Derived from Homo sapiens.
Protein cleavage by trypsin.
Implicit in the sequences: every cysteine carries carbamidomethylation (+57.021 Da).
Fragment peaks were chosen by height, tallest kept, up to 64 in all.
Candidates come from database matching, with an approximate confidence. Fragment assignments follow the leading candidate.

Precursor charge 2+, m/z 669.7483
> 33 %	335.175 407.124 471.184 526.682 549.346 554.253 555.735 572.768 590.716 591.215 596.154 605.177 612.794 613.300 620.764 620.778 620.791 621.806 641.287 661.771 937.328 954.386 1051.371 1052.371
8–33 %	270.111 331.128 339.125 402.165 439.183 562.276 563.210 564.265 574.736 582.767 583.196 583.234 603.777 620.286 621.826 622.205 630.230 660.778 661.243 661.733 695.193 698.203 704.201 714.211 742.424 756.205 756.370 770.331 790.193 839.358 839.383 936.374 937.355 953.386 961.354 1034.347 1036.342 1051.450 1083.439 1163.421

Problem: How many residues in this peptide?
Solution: Peptide length = 11 residues.

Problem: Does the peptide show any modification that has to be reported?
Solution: Modified: yes (phosphorylation on S5).

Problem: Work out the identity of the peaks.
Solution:
* 270.111 = b3-H2O
* 402.165 = b4
* 471.184 = b5-H3PO4
* 554.253 = y4
* 590.716 = y9++
* 620.764 = precursor-H3PO4++
* 641.287 = y5
* 698.203 = b6
* 770.331 = y6
* 839.358 = y7-H3PO4
* 937.328 = y7
* 953.386 = y8-H3PO4
* 1034.347 = y8-NH3
* 1051.371 = y8
* 1052.371 = y8 13C

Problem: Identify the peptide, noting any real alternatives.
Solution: {"ASENS(ph)ESEYSR": "99%"}

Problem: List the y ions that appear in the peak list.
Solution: y4, y5, y6, y7, y8 and y9.

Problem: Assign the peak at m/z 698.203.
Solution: m/z 698.203 represents b6, namely the first 6 residues (ASENSE), charge 1+.